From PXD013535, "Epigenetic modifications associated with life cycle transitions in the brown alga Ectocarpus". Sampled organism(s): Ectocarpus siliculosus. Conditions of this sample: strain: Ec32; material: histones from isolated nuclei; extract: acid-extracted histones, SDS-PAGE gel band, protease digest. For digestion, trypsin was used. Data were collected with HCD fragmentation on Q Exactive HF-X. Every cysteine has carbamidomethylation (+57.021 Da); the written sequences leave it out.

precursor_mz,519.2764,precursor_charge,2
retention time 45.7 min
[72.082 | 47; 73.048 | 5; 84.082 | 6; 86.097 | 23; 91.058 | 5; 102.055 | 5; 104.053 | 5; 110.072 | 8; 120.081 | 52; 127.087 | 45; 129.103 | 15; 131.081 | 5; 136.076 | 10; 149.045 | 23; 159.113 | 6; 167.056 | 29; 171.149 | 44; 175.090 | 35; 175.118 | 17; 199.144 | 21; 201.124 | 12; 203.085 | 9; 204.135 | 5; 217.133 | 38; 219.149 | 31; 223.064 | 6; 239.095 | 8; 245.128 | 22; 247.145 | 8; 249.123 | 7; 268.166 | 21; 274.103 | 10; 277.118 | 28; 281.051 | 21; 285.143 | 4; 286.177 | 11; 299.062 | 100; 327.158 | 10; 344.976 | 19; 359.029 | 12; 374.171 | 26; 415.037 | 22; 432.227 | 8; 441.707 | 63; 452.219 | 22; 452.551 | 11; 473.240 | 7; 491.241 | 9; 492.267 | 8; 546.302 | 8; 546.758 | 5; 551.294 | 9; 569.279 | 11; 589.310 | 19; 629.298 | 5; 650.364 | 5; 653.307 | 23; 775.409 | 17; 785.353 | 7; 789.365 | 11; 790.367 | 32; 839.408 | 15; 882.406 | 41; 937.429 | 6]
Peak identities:
y1 175.118
y5 653.307
y5²⁺ 327.158
y7 839.408
b2 199.144
b3 286.177
y5-CH4SO 589.310
y7-CH4SO 775.409
b3-H2O 268.166
a2 171.149
immonium V 72.082
immonium M 104.053
immonium F 120.081
Candidates:
1) VVSVPSM(ox)FR, 99%
PTMs: oxidation on M7 | Calculated monoisotopic mass: 1036.5376 Da | Precursor error: +0.7 ppm | Intensity explained: 26% | Bond coverage: 4 of 8 | Measured neutral mass: 1036.538 Da